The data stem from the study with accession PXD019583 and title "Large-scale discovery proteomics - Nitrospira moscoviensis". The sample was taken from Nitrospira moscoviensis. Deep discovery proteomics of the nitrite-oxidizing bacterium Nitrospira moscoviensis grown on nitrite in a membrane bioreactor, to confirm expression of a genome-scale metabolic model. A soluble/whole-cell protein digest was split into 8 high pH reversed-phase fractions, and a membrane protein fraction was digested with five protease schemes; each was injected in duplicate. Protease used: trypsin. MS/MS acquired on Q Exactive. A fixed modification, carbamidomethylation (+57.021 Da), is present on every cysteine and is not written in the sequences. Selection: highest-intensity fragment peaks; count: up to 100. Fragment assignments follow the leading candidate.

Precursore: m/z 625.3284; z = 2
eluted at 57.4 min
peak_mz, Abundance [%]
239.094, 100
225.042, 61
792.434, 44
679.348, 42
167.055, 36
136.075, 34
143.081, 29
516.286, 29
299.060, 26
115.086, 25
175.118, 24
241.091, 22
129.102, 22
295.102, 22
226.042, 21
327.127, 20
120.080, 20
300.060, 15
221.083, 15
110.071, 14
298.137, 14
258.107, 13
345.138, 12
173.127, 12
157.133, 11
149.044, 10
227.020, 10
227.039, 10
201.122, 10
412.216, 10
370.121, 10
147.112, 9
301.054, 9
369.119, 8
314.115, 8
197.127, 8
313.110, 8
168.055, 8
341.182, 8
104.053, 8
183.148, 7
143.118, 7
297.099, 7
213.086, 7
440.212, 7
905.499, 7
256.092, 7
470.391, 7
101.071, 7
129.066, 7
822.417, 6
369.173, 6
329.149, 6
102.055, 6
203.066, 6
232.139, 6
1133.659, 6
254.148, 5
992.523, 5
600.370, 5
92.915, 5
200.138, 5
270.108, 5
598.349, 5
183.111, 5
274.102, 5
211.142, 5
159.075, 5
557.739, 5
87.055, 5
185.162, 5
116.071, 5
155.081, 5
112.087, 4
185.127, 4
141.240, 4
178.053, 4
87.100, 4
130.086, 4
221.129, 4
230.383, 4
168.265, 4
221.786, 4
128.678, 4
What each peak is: 175.118: y1; 232.139: y2; 516.286: y5; 679.348: y6; 792.434: y7; 143.081: b2; 258.107: b3; 345.138: b4; 327.127: b4-H2O; 440.212: b5-H2O; 115.086: a2; 256.092: ADS-H2O internal; 274.102: ADS internal; 87.055: Imm-N; 112.087: Imm-R-NH3; 136.075: Imm-Y
Peptide matches:
  AADSILYGLNGR, probability 0.99
Mods: none; Molecular formula: C54H88N16O18; Calculated monoisotopic mass: 1248.6463 Da; Share of listed intensity explained: 29%; Cleavages seen: 8 of 11; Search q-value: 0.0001; Order not shown by the fragments: G8-N10